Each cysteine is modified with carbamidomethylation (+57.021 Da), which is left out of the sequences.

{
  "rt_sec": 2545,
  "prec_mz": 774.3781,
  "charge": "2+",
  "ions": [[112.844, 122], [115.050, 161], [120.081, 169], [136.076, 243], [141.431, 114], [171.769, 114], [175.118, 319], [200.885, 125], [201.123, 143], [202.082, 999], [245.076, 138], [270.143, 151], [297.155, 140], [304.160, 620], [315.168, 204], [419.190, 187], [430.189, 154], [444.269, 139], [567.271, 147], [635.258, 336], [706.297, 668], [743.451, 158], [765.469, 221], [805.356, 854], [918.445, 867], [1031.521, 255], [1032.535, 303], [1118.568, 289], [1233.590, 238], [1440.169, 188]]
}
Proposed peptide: SNLDSLIVATDDER
ID confidence: firm
PTMs: none
Calculated mass: 1546.7475 Da
Bond coverage: 11 of 13
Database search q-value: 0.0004
Residues the ladder does not order: S1-N2, T10-D11
Annotated peaks: {"175.118": "y1", "304.160": "y2", "419.190": "y3", "635.258": "y5", "706.297": "y6", "805.356": "y7", "918.445": "y8", "1031.521": "y9", "1118.568": "y10", "1233.590": "y11", "202.082": "b2", "315.168": "b3", "430.189": "b4", "297.155": "b3-H2O", "201.123": "int. SL", "245.076": "int. DE"}

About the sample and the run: Proteolysis was carried out with trypsin. Peptides were fragmented with HCD and the spectra were recorded on Q Exactive HF.